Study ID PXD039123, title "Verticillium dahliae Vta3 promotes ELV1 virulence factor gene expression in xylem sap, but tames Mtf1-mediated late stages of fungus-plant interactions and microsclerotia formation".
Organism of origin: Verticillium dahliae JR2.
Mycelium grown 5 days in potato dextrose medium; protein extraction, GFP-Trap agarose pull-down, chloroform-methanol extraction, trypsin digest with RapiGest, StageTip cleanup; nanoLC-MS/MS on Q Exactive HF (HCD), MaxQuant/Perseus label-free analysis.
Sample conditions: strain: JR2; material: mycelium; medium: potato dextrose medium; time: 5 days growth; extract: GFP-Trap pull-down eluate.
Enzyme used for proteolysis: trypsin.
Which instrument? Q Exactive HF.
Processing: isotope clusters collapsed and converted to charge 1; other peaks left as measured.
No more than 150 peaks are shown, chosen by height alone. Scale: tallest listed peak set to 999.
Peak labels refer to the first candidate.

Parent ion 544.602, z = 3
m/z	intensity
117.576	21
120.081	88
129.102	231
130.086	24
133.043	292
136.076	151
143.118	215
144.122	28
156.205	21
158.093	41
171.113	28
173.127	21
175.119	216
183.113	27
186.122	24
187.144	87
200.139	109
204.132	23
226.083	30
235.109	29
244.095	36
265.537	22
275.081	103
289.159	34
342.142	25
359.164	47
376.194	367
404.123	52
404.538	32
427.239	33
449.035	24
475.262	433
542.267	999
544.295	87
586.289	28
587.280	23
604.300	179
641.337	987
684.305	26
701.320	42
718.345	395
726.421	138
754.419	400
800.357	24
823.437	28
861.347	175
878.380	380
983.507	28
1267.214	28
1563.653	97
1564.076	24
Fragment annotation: 175.119: y1; 289.159: y2; 376.194: y3; 475.262: y4; 604.300: y5; 718.345: y6; 878.380: y7; 427.239: b4; 542.267: b5; 641.337: b6; 754.419: b7; 158.093: y1-17; 359.164: y3-17; 586.289: y5-18; 587.280: y5-17; 701.320: y6-17; 861.347: y7-17; 726.421: a7; 226.083: internal NE-18; 244.095: internal NE; 275.081: internal C(cam)N; 404.123: internal C(cam)NE; 133.043: Imm-C(cam)
Sequence: NRGVDVIC(cam)NEVSNR
Assignment confidence: 0.99
Mods: carbamidomethylation on C8 | Chemical formula: C64H110N24O24S | Calculated mass: 1630.7846 Da | Share of listed intensity explained: 78% | Bonds covered: 10 of 13 | Protein match: Heat shock protein Hsp88 (BJF96_g2480, A0A2J8CB36) | Precursor neutral mass: 1630.784 Da